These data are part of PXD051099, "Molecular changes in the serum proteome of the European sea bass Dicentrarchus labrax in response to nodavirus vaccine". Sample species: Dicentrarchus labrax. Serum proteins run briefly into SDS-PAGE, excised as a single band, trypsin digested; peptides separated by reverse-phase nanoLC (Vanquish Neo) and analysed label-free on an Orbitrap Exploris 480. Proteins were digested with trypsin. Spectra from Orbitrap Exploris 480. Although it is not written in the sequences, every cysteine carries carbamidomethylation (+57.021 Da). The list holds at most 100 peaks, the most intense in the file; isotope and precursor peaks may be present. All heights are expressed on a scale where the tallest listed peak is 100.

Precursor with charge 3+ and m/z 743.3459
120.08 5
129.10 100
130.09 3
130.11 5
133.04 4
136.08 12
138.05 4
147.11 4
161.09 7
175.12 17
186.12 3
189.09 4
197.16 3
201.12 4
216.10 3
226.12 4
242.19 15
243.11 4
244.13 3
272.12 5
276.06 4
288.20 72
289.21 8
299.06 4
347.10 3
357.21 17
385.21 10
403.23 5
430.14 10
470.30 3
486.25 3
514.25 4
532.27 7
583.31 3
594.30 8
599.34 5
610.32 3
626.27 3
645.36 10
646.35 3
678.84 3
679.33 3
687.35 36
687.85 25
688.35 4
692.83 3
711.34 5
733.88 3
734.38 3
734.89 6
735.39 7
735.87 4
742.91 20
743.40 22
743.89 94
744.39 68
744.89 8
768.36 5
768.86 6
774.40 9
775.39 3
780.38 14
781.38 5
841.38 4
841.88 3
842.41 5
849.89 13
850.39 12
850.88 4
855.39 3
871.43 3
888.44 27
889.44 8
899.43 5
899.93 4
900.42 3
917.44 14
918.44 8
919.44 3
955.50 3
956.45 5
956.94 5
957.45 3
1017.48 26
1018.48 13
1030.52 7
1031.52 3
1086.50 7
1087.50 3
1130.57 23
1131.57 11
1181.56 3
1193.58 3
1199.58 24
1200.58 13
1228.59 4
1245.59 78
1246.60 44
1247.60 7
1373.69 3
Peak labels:
175.12: y1
594.30: y4
780.38: y5
917.44: y6
1030.52: y7
1193.58: y8
711.34: y10^2
768.36: y11^2
849.89: y12^2
899.43: y13^2
956.45: y14^2
189.09: b2
841.38: y12-NH3^2
161.09: a2
136.08: imm(Y)
768.86: y11^2 isotope
781.38: y5 isotope
841.88: y12-NH3^2 isotope
850.39: y12^2 isotope
899.93: y13^2 isotope
918.44: y6 isotope
956.94: y14^2 isotope
957.45: y14^2 2nd isotope
Interpretation: TSQNVYNNNYLHWYQQR, near certain
Formula: C99H138N30O30
Calculated monoisotopic mass: 2227.0195 Da
Precursor mass error: -1.6 ppm
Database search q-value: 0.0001
Stretches of unproven order: T1-S2, Y14-Q16